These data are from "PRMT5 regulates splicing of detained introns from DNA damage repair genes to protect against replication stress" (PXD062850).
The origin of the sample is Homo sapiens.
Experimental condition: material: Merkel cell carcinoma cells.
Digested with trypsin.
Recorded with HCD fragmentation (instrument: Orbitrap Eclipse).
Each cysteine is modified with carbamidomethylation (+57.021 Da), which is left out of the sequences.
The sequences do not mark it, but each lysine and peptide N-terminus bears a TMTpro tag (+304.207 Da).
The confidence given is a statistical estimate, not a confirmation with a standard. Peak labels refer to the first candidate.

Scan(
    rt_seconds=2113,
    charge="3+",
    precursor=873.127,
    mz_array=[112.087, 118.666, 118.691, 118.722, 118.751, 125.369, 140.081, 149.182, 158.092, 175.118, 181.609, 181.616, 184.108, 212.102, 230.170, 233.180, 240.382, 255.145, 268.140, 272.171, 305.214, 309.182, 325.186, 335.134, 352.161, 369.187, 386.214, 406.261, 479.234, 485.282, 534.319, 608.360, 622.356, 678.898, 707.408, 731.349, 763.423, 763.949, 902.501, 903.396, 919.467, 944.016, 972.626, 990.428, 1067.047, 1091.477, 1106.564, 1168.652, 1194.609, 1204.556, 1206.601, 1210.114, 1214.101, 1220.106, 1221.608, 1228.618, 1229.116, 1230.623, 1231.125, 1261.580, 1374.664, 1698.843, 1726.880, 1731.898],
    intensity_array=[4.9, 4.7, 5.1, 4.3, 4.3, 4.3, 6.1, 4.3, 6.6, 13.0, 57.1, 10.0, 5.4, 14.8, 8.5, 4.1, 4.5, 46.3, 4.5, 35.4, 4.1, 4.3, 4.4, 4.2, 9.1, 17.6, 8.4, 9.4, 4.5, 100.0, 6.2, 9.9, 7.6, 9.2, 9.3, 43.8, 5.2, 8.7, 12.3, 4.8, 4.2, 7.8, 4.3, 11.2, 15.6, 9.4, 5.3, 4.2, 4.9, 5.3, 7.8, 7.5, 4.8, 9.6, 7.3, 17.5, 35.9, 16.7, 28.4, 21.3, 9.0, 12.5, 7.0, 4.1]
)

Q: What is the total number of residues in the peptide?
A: It contains 21 residues.

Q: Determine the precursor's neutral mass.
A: 2616.359 Da; that is (m/z − 1.00728) times 3.

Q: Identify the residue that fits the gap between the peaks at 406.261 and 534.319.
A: The distance between the peaks is 128.058, which fits the residue mass of glutamine (Q), 128.059.

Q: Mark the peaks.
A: 175.118 = y1, 272.171 = y2, 386.214 = y3, 485.282 = y4, 731.349 = y6, 903.396 = y8, 990.428 = y9, 1091.477 = y10, 1204.556 = y11, 1261.580 = y12, 1374.664 = y13, 1698.843 = y16, 1106.564 = y20 2+, 406.261 = b1, 534.319 = b2, 763.423 = b4, 622.356 = b8 2+, 678.898 = b9 2+, 707.408 = b10 2+, 763.949 = b11 2+, 944.016 = b15 2+, 1067.047 = b17 2+, 158.092 = y1-NH3, 255.145 = y2-NH3, 369.187 = y3-NH3, 919.467 = y17-NH3 2+, 902.501 = b5-NH3, 184.108 = PN-CO internal, 212.102 = PN internal, 325.186 = PNL internal, 112.087 = immonium R-NH3, 305.214 = whole tag

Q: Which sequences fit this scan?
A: TQTQRPNLIGLTSGDMDVNPR
P(correct): 99%

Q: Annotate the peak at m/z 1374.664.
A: For m/z 1374.664, the assignment is y13: the last 13 residues (IGLTSGDMDVNPR), charge 1+.

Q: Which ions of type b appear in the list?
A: b1, b2, b4, b8, b9, b10, b11, b15 and b17.